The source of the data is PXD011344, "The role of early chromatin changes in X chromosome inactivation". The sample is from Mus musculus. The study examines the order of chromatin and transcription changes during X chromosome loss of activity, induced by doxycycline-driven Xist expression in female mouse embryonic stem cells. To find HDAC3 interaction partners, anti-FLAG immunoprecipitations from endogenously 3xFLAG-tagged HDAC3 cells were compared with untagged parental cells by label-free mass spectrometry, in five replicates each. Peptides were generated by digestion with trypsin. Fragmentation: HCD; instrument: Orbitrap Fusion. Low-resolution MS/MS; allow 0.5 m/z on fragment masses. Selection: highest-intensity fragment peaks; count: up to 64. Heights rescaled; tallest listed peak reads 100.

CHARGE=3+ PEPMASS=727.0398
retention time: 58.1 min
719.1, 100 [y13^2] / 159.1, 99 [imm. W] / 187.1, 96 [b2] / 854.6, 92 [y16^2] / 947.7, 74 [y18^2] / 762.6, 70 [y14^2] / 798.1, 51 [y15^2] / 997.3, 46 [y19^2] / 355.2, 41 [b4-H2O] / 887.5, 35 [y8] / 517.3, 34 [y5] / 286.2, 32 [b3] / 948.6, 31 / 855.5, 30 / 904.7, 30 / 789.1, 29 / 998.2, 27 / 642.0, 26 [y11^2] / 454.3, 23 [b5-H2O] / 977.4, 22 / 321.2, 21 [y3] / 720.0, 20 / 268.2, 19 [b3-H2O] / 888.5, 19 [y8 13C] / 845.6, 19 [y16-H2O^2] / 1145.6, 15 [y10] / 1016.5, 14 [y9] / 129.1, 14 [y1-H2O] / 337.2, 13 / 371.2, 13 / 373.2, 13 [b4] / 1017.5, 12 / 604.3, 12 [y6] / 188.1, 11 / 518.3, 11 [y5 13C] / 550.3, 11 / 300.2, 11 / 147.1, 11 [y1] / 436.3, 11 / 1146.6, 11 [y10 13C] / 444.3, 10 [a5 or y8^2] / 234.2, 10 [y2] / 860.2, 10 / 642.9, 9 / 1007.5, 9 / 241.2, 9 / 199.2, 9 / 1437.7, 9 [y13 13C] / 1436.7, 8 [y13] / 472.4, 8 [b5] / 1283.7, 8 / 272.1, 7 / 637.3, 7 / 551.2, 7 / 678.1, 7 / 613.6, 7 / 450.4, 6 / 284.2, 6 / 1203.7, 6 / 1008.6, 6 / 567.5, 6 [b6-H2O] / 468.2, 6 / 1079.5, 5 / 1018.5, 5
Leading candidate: SVVSVLASPGHEEPWSPVSSK
Confidence: near certain, 99%
Monoisotopic mass: 2178.0957 Da
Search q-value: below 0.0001
Source protein: RIKEN cDNA 2900026A02 gene (2900026A02Rik, A0A1B0GR85)
Observed mass: 2178.098 Da